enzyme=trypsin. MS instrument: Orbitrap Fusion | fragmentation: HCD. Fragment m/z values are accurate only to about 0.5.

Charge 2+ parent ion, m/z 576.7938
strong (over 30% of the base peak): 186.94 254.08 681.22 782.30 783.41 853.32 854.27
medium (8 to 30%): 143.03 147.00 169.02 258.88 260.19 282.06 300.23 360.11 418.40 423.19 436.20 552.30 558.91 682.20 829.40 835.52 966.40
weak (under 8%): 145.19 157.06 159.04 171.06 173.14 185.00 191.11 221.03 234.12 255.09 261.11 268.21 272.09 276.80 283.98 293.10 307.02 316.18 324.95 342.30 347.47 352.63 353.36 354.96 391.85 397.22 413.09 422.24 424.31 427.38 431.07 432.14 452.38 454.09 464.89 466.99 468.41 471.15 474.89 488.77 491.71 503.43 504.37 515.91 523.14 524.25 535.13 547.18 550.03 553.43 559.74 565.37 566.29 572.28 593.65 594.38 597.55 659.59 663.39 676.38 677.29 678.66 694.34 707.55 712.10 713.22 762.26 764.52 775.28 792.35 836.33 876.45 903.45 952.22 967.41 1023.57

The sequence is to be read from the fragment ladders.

The precursor's neutral mass is 1151.573 Da, given m/z 576.7938 and charge 2+.

With water plus a proton (19.018) as the starting point, the y ladder from the C-terminus reads:
y1 147.00: +127.98 = K/Q
y2 260.19: +113.19 = L/I
y3 423.19: +163.00 = Y
y4 552.30: +129.11 = E
y5 681.22: +128.92 = E
y6 782.30: +101.08 = T
y7 853.32: +71.02 = A
y8 966.40: +113.08 = L/I
MH+ exceeds the last y ion by 186.18, corresponding to a gap (could be W, or A + D, or E + G, or S + V, in either order)

b-ion series, N-terminus onward, starting at 1.007 (a proton):
b? 186.94: +185.93 = a gap (could be W, or A + D, or E + G, or S + V, in either order)
b? 300.23: +113.29 = L/I

These singly charged ions give only part of the sequence: <185.93>LATEEYL(K/Q). L is written for L/I.

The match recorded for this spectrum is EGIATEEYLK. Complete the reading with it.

185.93: EG, 186.064 by calculation
Peptide mass: 1151.571 Da (calculated).

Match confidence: 0.99
Annotation: 147.00 -> y1, 260.19 -> y2, 423.19 -> y3, 552.30 -> y4, 681.22 -> y5, 782.30 -> y6, 853.32 -> y7, 966.40 -> y8, 186.94 -> b2, 300.23 -> b3, 169.02 -> b2-H2O, 282.06 -> b3-H2O, 454.09 -> b5-H2O, 159.04 -> a2, 272.09 -> a3, 424.31 -> y3+i, 553.43 -> y4+i, 682.20 -> y5+i, 783.41 -> y6+i, 854.27 -> y7+i, 967.41 -> y8+i